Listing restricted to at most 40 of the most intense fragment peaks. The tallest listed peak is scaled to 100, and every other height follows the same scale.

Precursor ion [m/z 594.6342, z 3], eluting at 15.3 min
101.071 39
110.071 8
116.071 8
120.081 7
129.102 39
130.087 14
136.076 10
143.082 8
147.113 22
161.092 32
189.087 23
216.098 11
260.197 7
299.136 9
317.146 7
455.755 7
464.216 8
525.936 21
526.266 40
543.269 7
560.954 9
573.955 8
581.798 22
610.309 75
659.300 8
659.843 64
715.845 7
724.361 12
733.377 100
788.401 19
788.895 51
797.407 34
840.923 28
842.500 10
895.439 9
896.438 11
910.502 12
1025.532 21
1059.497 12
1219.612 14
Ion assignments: y1 at 147.11, y2 at 260.20, y7 at 910.50, y7²⁺ at 455.76, y8 at 1025.53, y9²⁺ at 581.80, y10 at 1219.61, y10²⁺ at 610.31, y11²⁺ at 659.84, y12²⁺ at 733.38, y13²⁺ at 797.41, y14²⁺ at 840.92, y14³⁺ at 560.95, b2 at 189.09, b3 at 317.15, b4 at 464.22, y1-H2O at 129.10, y1-NH3 at 130.09, y13-H2O²⁺ at 788.40, y13-NH3²⁺ at 788.90, b3-H2O at 299.14, a2 at 161.09, internal SQ at 216.10, Imm-Q at 101.07, Imm-H at 110.07, Imm-F at 120.08, Imm-Y at 136.08
Best hit: TSQFVGHDTTREYLK (almost certain)
Modified residues: none
Elemental formula: C78H120N22O26
Precursor mass error: +3.6 ppm
Bonds covered: 10 of 14
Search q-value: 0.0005
Source protein: Small ribosomal subunit protein eS1 (rps3ae, Q6LZG0)
Species: Methanococcus maripaludis
Residues the ladder does not order: T9-Y13

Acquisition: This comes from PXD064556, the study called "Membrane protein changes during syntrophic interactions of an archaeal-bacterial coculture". Species listed for the study: Nitratidesulfovibrio vulgaris str. Hildenborough and Methanococcus maripaludis S2. Sample details: treatment: monoculture; material: whole cells; medium: CCMA medium, anaerobic, 37 °C; time: stationary phase. Cleaved with trypsin. Fragment spectra were generated by HCD and measured on Orbitrap Exploris 480.